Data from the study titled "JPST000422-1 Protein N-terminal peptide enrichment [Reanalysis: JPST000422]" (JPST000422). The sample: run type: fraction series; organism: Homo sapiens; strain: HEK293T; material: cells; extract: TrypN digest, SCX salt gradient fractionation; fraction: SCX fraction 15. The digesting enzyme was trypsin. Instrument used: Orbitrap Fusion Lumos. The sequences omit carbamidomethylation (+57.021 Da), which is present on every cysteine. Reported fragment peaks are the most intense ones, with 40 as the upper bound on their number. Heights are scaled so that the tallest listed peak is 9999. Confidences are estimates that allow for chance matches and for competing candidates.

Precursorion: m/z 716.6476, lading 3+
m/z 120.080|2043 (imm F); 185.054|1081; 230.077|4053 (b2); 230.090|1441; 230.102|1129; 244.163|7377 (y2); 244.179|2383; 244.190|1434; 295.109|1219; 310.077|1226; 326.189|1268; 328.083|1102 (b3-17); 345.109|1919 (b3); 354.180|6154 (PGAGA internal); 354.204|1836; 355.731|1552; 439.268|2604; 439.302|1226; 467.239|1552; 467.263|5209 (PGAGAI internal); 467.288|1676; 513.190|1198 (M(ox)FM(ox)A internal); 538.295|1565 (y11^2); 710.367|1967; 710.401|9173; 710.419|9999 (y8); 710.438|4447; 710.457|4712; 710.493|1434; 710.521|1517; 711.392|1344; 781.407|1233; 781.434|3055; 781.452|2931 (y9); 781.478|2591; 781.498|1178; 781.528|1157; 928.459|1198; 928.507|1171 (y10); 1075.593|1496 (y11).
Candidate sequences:
* DNDSESDYM(ox)FM(ox)APGAGAIPK	probable, 90%
Modifications: oxidation on M9 and oxidation on M11; Calculated mass: 2146.8823 Da; Matched intensity: 45%; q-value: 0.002